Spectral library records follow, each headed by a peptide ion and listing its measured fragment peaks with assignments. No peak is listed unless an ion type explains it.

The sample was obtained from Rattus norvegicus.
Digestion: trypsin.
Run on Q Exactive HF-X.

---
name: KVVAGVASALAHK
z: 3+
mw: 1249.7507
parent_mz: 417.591
mz: [129.102, 455.297, 554.365, 284.171, 626.360, 110.071, 355.208, 468.292, 539.329, 697.397, 266.161, 147.113, 327.202, 228.134, 526.371, 625.403, 130.086, 427.303, 313.684, 349.203, 258.144, 322.187, 240.134, 438.269, 270.168, 393.224]
intensity: [100, 91, 75, 70, 66, 58, 50, 49, 42, 37, 34, 32, 28, 20, 20, 19, 18, 18, 17, 16, 15, 13, 12, 12, 9, 9]
assignment: ["y1-H2O", "b5", "b6", "y2", "y6", "imm H", "y3", "y4", "y5", "y7", "y2-H2O", "y1", "internal VVAG", "internal VAG", "a6", "b7", "y1-NH3", "a5", "y6(2+)", "y7(2+)", "internal VAS", "internal LAH", "internal VAS-H2O", "b5-NH3", "y5(2+)", "internal ALAH"]
Chance of being right: 99%

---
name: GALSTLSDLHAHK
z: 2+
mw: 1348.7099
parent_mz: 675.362
mz: [807.411, 242.150, 920.493, 1108.573, 355.209, 1021.542, 284.175, 201.124, 492.268, 605.352, 197.129, 209.104, 129.066, 720.379, 329.182, 110.072, 412.220, 171.076, 311.171, 266.163, 101.071, 147.113, 284.159, 187.144, 173.128, 129.102, 554.790, 789.400, 189.087, 453.209, 430.229, 130.086, 1090.560, 302.171, 502.271, 183.113, 215.139, 511.277, 474.257, 272.160, 224.139, 1003.531, 902.476, 161.092]
intensity: [100, 86, 56, 56, 42, 41, 39, 37, 33, 32, 29, 28, 23, 23, 22, 21, 21, 21, 20, 19, 18, 18, 18, 16, 15, 15, 14, 14, 13, 12, 11, 11, 9, 9, 9, 8, 8, 7, 7, 7, 7, 6, 6, 6]
assignment: ["y7", "b3", "y8", "y10", "y3", "y9", "y2", "internal LS", "y4", "y5", "internal TL-H2O", "internal HA", "b2", "y6", "b4", "imm H", "b5-H2O", "internal ST-H2O", "b4-H2O", "y2-H2O", "a2", "y1", "internal LST-H2O", "internal TL-CO", "internal LS-CO", "y1-H2O", "y10(2+)", "y7-H2O", "internal ST", "internal SDLH", "b5", "y1-NH3", "y10-H2O", "internal LST", "y9-H2O(2+)", "internal LS-H2O", "internal TL", "y9(2+)", "y4-H2O", "internal ALS", "b3-H2O", "y9-H2O", "y8-H2O", "internal ST-CO"]
Chance of being right: 99%

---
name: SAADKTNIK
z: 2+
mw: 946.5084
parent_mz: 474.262
mz: [131.082, 159.076, 147.113, 129.102, 86.097, 84.081, 789.446, 130.086, 395.227, 718.409, 430.745, 603.382, 87.056, 216.098, 230.114, 260.197, 374.239, 688.324, 143.082, 244.129, 115.087, 359.708, 457.277, 187.071, 345.141, 302.195, 329.183, 258.108, 386.221, 315.166, 670.315, 772.416, 860.479, 465.755, 141.066, 465.257, 701.388, 585.371, 574.282, 345.176, 801.406, 556.275]
intensity: [100, 76, 30, 28, 20, 20, 19, 19, 18, 14, 13, 11, 8, 7, 7, 5, 5, 5, 4, 4, 4, 4, 4, 3, 3, 3, 2, 2, 2, 2, 2, 2, 2, 2, 1, 1, 1, 1, 1, 1, 1, 1]
assignment: ["a2", "b2", "y1", "y1-H2O", "imm L/I", "imm K-NH3", "y7", "y1-NH3", "y7(2+)", "y6", "y8(2+)", "y5", "imm N", "internal TN", "b3", "y2", "y3", "b7", "internal AA", "internal DK", "internal AA-CO", "y6(2+)", "y4-H2O", "internal AD", "b4", "y5(2+)", "internal TNI", "internal AAD", "y7-H2O(2+)", "internal ADK", "b7-H2O", "y7-NH3", "y8", "precursor-H2O(2+)+i", "b2-H2O", "precursor-H2O(2+)", "y6-NH3", "y5-H2O", "b6", "internal DKT", "b8", "b6-H2O"]
Chance of being right: 99%